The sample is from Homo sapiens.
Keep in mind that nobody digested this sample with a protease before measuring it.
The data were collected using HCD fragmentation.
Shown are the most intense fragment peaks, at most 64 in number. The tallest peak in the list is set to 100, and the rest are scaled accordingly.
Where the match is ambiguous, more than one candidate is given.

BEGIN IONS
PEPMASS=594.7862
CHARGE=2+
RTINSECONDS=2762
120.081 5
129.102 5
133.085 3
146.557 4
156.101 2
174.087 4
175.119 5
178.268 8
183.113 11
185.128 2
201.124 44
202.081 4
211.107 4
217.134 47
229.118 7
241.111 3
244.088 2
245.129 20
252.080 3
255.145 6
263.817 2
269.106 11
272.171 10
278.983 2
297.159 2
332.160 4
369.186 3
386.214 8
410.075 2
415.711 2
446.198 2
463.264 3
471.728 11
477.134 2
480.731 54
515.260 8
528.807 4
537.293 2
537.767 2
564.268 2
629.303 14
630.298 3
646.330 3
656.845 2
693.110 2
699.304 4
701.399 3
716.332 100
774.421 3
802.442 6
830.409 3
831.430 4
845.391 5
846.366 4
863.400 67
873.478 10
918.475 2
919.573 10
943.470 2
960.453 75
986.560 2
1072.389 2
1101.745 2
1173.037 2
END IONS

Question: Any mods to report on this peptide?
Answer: No.

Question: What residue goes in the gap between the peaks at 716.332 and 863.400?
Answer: Between the peaks lies a gap of 147.068, matching phenylalanine (F), for which the residue mass is 147.068.

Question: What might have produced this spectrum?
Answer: EVPFSNENPR
Certainty: almost certain, 99%
Competing matches: none in contention

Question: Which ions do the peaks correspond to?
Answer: 120.081 -> imm(F), 174.087 -> internal-SN-CO, 175.119 -> y1, 201.124 -> a2, 202.081 -> internal-SN, 211.107 -> b2-H2O, 217.134 -> internal-PF-CO, 229.118 -> b2, 245.129 -> internal-PF, 255.145 -> y2-NH3, 272.171 -> y2, 332.160 -> internal-PFS, 369.186 -> y3-NH3, 386.214 -> y3, 471.728 -> y8-H2O²⁺, 480.731 -> y8²⁺, 515.260 -> y4, 629.303 -> y5, 699.304 -> y6-NH3, 716.332 -> y6, 845.391 -> y7-H2O, 846.366 -> y7-NH3, 863.400 -> y7, 960.453 -> y8

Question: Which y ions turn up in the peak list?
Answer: y1, y2, y3, y4, y5, y6, y7 and y8.

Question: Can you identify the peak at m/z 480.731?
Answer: m/z 480.731 corresponds to y8²⁺, i.e. the last 8 residues (PFSNENPR), charge 2+.

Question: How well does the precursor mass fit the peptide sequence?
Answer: A theoretical m/z of 594.7858 puts the error at +0.6 ppm.